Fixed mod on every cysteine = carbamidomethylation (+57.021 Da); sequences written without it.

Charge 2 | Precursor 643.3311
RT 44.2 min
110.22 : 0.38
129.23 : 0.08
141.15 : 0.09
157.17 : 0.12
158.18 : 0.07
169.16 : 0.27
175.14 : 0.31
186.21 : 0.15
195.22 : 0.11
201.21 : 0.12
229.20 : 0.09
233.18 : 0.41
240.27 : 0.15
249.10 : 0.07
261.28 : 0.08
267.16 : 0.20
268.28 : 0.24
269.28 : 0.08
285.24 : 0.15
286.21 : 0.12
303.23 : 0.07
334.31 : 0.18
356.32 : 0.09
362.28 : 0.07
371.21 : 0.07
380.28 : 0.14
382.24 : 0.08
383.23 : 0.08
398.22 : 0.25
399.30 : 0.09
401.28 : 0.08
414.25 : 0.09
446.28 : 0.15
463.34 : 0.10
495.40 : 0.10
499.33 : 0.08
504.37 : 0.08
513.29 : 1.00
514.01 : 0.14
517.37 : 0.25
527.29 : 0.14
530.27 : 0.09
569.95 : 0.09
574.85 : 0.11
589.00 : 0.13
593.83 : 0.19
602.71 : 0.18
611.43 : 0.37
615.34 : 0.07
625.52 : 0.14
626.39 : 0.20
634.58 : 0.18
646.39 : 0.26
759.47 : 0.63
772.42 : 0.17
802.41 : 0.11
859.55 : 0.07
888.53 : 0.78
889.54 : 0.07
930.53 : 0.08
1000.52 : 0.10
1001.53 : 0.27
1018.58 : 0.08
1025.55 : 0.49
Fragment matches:
mz,ion
175.14,y1 +R
446.28,y4 +TGI
517.37,y5 +A
646.39,y6 +E
759.47,y7 +L
888.53,y8 +E
1025.55,y9 +H
513.29,y9²⁺
569.95,y10²⁺ +I
261.28,b2 +M[Oxidation]I
398.22,b3 +H
527.29,b4 +E
157.17,y1-H2O
371.21,y7-H2O²⁺
233.18,a2
380.28,b3-H2O or y7²⁺
499.33,y5-H2O or a4
634.58,parent-H2O²⁺
110.22,imm H
399.30,b3+i
889.54,y8+i
Sequences that fit: {"M[Oxidation]IHELEATGIR": "confident, 99%"}
Monoisotopic mass: 1284.6496 Da; Error: -1.5 ppm; Explained intensity: 52%; Backbone bonds with an ion: 8 of 10; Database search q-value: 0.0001; Residues whose order the peaks leave open: T8-I10

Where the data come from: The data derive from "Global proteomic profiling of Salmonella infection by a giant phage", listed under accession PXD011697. The sample: organism: Salmonella enterica serovar Typhimurium; material: cells; medium: M9CA medium with glucose. enzyme=trypsin. The instrument was Orbitrap Fusion Lumos. MS2 resolution: low (0.5 m/z tolerance).